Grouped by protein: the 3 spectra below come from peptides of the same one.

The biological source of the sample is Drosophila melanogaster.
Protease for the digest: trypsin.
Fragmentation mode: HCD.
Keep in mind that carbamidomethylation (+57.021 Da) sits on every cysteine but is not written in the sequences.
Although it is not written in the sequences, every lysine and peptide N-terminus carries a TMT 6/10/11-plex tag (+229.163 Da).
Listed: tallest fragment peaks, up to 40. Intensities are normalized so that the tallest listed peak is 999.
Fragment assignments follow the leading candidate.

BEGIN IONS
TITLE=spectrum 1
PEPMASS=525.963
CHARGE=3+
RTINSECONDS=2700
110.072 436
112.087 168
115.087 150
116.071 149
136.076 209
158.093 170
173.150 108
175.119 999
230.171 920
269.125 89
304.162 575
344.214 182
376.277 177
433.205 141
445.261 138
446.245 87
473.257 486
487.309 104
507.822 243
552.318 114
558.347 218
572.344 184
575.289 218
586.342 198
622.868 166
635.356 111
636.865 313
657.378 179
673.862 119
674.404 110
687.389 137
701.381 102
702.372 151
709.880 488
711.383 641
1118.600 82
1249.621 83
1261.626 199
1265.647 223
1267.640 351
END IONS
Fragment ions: 112.087 [R-NH3 immonium] | 158.093 [y1-NH3] | 175.119 [y1] | 230.171 [whole tag] | 304.162 [y2] | 344.214 [b1] | 433.205 [y3] | 445.261 [a2] | 473.257 [b2] | 487.309 [internal-KE] | 507.822 [b5²⁺] | 552.318 [y7²⁺] | 558.347 [a3] | 572.344 [b6²⁺] | 586.342 [b3] | 636.865 [b7²⁺] | 657.378 [b4] | 687.389 [internal-AKEE] | 701.381 [b8²⁺]
Plausible peptides:
1) NEIAKEEER | 0.99

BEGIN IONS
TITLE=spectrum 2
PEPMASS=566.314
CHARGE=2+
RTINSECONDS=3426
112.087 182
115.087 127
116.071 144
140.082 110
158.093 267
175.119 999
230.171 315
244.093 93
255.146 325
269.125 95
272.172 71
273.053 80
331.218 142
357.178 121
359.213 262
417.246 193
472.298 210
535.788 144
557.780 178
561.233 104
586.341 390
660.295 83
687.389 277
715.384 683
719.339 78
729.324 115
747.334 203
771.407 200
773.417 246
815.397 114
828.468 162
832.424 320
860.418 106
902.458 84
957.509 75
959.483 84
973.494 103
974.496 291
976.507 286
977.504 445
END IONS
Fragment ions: 112.087 [R-NH3 immonium] | 158.093 [y1-NH3] | 175.119 [y1] | 230.171 [whole tag] | 244.093 [internal-NE] | 331.218 [a1] | 357.178 [internal-LNE] | 359.213 [b1] | 417.246 [y3] | 472.298 [b2] | 586.341 [b3] | 687.389 [a4] | 715.384 [b4] | 773.417 [y6] | 828.468 [b5] | 957.509 [b6]
Plausible peptides:
1) ELNELER | 0.98

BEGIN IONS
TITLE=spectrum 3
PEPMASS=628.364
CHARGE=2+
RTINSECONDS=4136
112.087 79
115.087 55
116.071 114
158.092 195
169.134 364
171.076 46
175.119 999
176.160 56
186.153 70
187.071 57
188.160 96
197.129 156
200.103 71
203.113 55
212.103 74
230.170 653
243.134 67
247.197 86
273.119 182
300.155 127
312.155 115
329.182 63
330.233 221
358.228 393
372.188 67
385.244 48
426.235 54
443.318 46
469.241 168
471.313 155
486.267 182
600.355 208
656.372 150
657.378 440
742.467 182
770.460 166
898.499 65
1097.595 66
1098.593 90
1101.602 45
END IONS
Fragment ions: 112.087 [R-NH3 immonium] | 158.092 [y1-NH3] | 169.134 [internal-PV-CO] | 175.119 [y1] | 187.071 [internal-EG] | 197.129 [internal-PV] | 230.170 [whole tag] | 243.134 [internal-LE] | 273.119 [y2-NH3] | 300.155 [internal-LEG] | 312.155 [internal-PVD] | 330.233 [a1] | 358.228 [b1] | 372.188 [y3-NH3] | 443.318 [a2] | 469.241 [y4-NH3] | 471.313 [b2] | 486.267 [y4] | 600.355 [b3] | 656.372 [y6] | 657.378 [b4] | 742.467 [a5] | 770.460 [b5] | 898.499 [y8]
Plausible peptides:
1) QLEGLPVDR | 0.99

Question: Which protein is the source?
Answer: peptidylprolyl isomerase (Moca-cyp, Q8IGV4).

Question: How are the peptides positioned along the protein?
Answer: QLEGLPVDR (190-198), NEIAKEEER (902-910), ELNELER (928-934).

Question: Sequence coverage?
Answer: The protein has 1002 residues and they cover 25 of them (2%).